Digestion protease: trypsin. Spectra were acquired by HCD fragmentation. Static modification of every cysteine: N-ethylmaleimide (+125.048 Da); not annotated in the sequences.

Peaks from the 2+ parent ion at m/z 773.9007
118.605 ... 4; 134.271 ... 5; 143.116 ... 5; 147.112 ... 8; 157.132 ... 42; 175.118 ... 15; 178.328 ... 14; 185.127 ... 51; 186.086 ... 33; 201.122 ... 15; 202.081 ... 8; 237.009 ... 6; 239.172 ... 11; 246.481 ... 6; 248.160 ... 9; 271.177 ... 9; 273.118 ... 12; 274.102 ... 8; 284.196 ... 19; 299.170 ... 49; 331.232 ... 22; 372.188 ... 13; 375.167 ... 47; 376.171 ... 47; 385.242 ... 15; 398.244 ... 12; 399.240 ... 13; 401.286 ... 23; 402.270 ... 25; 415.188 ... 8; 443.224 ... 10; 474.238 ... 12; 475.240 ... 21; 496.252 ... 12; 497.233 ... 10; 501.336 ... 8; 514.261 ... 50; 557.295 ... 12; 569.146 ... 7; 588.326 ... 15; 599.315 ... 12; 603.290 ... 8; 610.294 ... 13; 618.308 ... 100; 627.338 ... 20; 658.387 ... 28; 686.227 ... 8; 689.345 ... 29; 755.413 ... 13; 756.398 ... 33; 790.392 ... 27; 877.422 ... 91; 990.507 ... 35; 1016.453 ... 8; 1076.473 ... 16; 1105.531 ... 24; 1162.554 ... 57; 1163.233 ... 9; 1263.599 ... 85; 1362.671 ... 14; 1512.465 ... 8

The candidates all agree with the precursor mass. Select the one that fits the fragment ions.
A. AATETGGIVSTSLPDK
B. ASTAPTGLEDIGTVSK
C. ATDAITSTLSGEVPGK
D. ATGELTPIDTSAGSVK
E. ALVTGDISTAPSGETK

Final answer: E, ALVTGDISTAPSGETK. b and y ions matched: 1 for A, 1 for B, 1 for C, 1 for D and 15 for E.

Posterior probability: 0.99
Peak annotations: 147.11 [y1], 157.13 [a2], 185.13 [b2], 201.12 [int VT], 248.16 [y2], 274.10 [int TGD], 284.20 [b3], 385.24 [b4], 557.30 [b6], 618.31 [y6], 689.35 [y7], 790.39 [y8], 877.42 [y9], 990.51 [y10], 1105.53 [y11], 1162.55 [y12], 1263.60 [y13], 1362.67 [y14]